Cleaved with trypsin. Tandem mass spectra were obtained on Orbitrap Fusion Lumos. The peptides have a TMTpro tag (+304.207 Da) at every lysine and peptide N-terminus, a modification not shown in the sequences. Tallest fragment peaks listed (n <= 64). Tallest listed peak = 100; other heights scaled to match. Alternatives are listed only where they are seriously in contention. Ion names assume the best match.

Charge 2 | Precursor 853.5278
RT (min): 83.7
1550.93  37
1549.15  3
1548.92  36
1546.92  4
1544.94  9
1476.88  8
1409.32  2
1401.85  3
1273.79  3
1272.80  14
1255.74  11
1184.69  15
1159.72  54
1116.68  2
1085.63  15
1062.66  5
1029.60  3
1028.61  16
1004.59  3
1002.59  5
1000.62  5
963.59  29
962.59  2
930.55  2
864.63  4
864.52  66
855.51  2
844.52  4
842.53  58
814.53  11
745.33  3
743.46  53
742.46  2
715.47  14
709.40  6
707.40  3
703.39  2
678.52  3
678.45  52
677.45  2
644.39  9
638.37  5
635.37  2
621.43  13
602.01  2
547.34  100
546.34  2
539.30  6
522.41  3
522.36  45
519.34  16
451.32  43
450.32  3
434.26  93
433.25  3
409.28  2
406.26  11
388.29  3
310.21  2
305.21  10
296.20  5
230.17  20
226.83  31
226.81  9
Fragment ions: {"y1": 451.32, "y2": 522.36, "y3": 621.43, "y4": 678.45, "y5": 864.52, "y6": 963.59, "y7": 1062.66, "y8": 1159.72, "y9": 1272.80, "b1": 434.26, "b2": 547.34, "b3": 644.39, "b4": 743.46, "b5": 842.53, "b6": 1028.61, "b7": 1085.63, "b8": 1184.69, "b9": 1255.74, "a1": 406.26, "a2": 519.34, "a4": 715.47, "a5": 814.53, "a6": 1000.62, "parent-H2O 2+": 844.52, "int. PVV": 296.20, "int. LPV": 310.21, "int. LPVV": 409.28, "int. PVVWG": 539.30, "int. PVVWGV": 638.37, "whole tag": 305.21}
Match: ELPVVWGVAK, probability 0.99
Modified residues: only the fixed ones
Chemical formula: C69[13C]14H134N14[15N]4O19
Calculated monoisotopic mass: 1705.0424 Da
Share of listed intensity explained: 77%
Precursor neutral mass: 1705.041 Da